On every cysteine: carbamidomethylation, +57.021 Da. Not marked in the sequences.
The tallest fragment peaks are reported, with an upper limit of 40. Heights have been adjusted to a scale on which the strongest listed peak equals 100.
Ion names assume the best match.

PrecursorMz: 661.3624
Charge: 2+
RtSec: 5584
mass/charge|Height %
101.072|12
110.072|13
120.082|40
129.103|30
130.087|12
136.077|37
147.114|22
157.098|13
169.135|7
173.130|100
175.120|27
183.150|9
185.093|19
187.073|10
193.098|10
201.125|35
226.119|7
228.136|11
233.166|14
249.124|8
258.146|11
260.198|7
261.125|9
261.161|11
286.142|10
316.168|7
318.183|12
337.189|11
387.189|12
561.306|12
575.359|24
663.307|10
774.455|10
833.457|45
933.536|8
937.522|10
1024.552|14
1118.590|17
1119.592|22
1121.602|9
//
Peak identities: 147.114 is y1; 260.198 is y2; 575.359 is y5; 774.455 is y7; 937.522 is y8; 1024.552 is y9; 1121.602 is y10; 561.306 is y10²⁺; 201.125 is b2; 129.103 is y1-H2O; 130.087 is y1-NH3; 173.130 is a2; 157.098 is int. PS-CO; 185.093 is int. PS; 226.119 is int. QP; 233.166 is int. FL-CO; 261.161 is int. FL; 316.168 is int. PAF; 101.072 is Imm-Q; 120.082 is Imm-F; 136.077 is Imm-Y
Top hit: SLPSYAQPAFLK
Confidence: very strong, 99%
Modifications: none
Calculated mass: 1320.7078 Da
Precursor mass error: +1.9 ppm
Intensity explained: 63%
Bond coverage: 7 of 11
Protein: Very long-chain fatty acid transport protein (FAT1, Q59NN4)
Protein positions: 581-592
Organism: Candida albicans
Measured neutral mass: 1320.710 Da

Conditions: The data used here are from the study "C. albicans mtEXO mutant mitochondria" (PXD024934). Organism(s): Candida albicans. Recorded for this sample: material: isolated mitochondria; extract: FASP trypsin digest. enzyme=trypsin. Peptides were fragmented with HCD and the spectra were recorded on LTQ Orbitrap Elite.